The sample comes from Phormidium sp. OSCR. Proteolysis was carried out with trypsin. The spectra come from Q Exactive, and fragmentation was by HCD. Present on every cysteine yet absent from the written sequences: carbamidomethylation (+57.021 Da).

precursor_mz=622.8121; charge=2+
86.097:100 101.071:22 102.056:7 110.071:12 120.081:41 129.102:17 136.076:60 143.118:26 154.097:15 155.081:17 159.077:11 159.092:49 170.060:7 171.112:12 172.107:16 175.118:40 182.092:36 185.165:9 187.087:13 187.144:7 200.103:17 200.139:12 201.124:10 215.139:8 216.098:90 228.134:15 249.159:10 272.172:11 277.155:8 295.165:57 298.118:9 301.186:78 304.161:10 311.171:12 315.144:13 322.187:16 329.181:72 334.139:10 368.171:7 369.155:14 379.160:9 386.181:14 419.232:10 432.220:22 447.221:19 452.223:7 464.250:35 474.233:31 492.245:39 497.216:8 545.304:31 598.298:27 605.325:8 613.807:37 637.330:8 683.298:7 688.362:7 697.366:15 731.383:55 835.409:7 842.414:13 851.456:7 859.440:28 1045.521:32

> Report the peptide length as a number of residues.
Length: 9 residues.

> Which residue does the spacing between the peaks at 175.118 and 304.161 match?
Difference 129.043, in line with glutamate (E) (residue mass 129.043).

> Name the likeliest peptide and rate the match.
QAWQWLQER (near certain)

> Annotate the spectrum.
86.097 (immonium L/I), 731.383 (y5), 159.092 (immonium W), 175.118 (y1), 613.807 (precursor-H2O²⁺), 182.092 (b2-H2O), 1045.521 (y7), 545.304 (y4), 859.440 (y6), 101.071 (a1), 432.220 (y3), 200.103 (b2), 172.107 (a2), 369.155 (b3-NH3), 386.181 (b3), 842.414 (y6-NH3), 304.161 (y2), 497.216 (b4-NH3), 368.171 (b3-H2O), 683.298 (b5-NH3), 102.056 (immonium E)

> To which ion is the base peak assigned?
m/z 86.097: immonium L/I, the immonium ion of leucine or isoleucine.

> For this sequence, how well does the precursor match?
The mass error is -0.1 ppm, as the calculated m/z is 622.8122.

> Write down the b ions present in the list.
b2 and b3.

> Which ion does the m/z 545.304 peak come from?
The annotation at m/z 545.304 is y4, which stands for the last 4 residues (LQER), charge 1+.